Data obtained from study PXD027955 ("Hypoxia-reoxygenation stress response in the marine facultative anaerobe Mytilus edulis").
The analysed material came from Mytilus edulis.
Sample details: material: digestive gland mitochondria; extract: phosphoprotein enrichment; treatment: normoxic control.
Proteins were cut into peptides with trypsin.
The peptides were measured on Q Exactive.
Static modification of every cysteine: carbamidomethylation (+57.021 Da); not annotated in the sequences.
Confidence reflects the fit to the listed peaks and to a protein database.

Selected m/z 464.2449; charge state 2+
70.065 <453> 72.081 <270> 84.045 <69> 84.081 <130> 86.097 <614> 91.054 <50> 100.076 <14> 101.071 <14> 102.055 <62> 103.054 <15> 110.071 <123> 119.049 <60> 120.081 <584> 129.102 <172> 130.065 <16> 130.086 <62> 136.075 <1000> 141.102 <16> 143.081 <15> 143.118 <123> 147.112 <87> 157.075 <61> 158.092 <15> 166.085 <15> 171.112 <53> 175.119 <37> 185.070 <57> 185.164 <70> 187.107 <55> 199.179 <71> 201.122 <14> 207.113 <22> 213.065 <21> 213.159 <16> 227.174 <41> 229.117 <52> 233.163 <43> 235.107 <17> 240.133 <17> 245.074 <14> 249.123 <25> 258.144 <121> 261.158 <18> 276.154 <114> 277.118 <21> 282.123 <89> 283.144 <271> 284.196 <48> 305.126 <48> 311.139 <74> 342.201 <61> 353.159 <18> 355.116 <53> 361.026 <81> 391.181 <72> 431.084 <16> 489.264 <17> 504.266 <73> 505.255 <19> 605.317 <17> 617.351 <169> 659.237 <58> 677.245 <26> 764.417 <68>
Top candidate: YFLLDEK (99%)
Calculated mass: 926.4749 Da | Bond coverage: 6 of 6 | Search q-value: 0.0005 | From protein: Pleckstrin homology domain-containing family A member 1 (MEDL_1645, A0A8S3PTU4) | Protein's organism: Mytilus edulis | Precursor neutral mass: 926.475 Da
Annotated peaks: y1 147.112, y2 276.154, y3 391.181, y4 504.266, y5 617.351, y6 764.417, b2 311.139, y1-H2O 129.102, y1-NH3 130.086, y2-H2O 258.144, a2 283.144, internal LL-CO 199.179, internal LD-CO 201.122, internal LL 227.174, internal LD 229.117, internal FL-CO 233.163, internal DE 245.074, internal FL 261.158, internal LLD 342.201, E-H2O immonium 84.045, K-NH3 immonium 84.081, L/I immonium 86.097, E immonium 102.055, F immonium 120.081, Y immonium 136.075